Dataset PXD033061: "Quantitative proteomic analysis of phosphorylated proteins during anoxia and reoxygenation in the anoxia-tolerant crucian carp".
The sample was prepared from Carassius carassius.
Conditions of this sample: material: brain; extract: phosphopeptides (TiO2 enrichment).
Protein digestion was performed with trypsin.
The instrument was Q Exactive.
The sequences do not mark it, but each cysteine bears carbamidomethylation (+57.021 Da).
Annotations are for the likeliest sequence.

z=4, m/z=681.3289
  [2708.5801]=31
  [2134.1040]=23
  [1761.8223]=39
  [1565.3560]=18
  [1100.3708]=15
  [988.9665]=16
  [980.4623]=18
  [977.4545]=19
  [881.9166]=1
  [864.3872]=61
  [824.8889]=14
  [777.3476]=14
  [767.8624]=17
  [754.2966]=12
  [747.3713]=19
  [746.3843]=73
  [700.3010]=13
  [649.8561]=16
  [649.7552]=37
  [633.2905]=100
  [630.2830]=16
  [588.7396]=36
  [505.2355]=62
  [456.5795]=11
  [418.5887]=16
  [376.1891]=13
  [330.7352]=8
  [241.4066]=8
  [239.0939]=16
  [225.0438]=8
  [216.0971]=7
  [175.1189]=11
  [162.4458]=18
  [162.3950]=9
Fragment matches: 175.1189 (y1); 216.0971 (SQ internal); 376.1891 (y3); 505.2355 (y4); 630.2830 (b5); 633.2905 (y5); 700.3010 (b6-NH3); 746.3843 (y6); 767.8624 (b13++); 864.3872 (b7); 977.4545 (b8); 980.4623 (b17-NH3++); 988.9665 (b17++); 1761.8223 (b15)
Best candidate: RTDQESFLAQKDDLNSQLQESNR
Posterior probability: 0.90
Mods: none | Elemental formula: C111H180N36O44 | Share of listed intensity explained: 58% | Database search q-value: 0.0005 | Order taken from the database: R1-E5, S6-F7, A9-D13, L14-N15, S16-Q17, S21-N22